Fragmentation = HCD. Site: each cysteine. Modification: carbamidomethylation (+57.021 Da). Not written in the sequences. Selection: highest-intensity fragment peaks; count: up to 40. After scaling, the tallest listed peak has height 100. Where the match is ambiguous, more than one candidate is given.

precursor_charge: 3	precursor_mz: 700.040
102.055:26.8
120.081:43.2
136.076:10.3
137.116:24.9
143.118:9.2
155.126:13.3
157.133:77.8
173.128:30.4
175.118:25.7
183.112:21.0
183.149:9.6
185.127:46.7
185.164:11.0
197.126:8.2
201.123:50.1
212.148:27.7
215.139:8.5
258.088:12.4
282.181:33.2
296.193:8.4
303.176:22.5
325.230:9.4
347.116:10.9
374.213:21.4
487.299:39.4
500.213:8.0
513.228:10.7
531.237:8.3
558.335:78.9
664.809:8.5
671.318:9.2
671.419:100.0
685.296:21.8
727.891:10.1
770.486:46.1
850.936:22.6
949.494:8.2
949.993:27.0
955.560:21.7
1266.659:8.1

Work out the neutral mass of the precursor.
2097.098 Da; that is (m/z − 1.00728) times 3.

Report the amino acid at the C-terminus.
R = arginine.

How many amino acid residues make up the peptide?
Residues: 20.

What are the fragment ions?
175.118 → y_1
303.176 → y_2
374.213 → y_3
487.299 → y_4
558.335 → y_5
671.419 → y_6
770.486 → y_7
955.560 → y_9
727.891 → y_13 2+
185.127 → b_2
531.237 → b_6
513.228 → b_6-H2O
157.133 → a_2
173.128 → int IS-CO
183.112 → int IS-H2O
201.123 → int IS
258.088 → int PC
347.116 → int SSGD
500.213 → int PCIE
685.296 → int PCIENA
102.055 → imm E

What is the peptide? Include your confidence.
AISSGDLPCIENAVLALAQR
Certainty: 0.99
Other possibilities: -

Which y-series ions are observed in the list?
y1, y2, y3, y4, y5, y6, y7, y9 and y13.

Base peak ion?
The ion y_6 gives the peak at m/z 671.419; it corresponds to the last 6 residues (LALAQR), charge 1+.

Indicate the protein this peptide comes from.
Guanylate-binding protein 5 (GBP5, Q96PP8), residues 301 to 320.

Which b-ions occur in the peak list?
b2 and b6.